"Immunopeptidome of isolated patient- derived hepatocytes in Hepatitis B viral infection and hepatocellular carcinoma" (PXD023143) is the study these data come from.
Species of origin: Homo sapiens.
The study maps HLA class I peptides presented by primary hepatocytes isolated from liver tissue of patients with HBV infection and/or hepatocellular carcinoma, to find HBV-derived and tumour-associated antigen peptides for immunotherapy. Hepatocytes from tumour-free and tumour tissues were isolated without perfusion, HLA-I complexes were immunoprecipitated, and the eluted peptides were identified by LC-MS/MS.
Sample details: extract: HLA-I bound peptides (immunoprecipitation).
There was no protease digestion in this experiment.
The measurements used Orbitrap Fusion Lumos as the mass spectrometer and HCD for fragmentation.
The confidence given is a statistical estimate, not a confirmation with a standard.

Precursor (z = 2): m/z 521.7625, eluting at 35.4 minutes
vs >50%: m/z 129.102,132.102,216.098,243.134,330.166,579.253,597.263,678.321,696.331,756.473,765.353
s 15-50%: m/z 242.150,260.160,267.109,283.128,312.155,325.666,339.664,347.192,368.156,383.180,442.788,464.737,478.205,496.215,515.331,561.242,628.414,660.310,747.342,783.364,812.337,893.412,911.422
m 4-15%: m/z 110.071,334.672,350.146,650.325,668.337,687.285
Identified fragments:
imm H: 110.07
y1: 132.10
internal SQ: 216.10
y2-H2O: 242.15
y2-NH3: 243.13
y2: 260.16
b2: 267.11
y3-NH3: 330.17
b6-H2O^2: 339.66
y3: 347.19
b3-H2O: 350.15
b3: 368.16
b7-H2O^2: 383.18
b4-H2O: 478.21
b4: 496.22
b5-H2O: 579.25
b5: 597.26
a6: 668.34
b6-H2O: 678.32
b6: 696.33
b7-H2O: 765.35
b7: 783.36
b8-H2O: 893.41
b8: 911.42
Putative peptide: EHTQTVSQL
Confidence: near certain, 99%
Modifications: none; Intensity explained: 69%; Bond coverage: 7 of 8; From protein: GRIP and coiled-coil domain-containing protein 2 (GCC2, Q8IWJ2); Position in protein: 1424-1432; Neutral mass: 1041.510 Da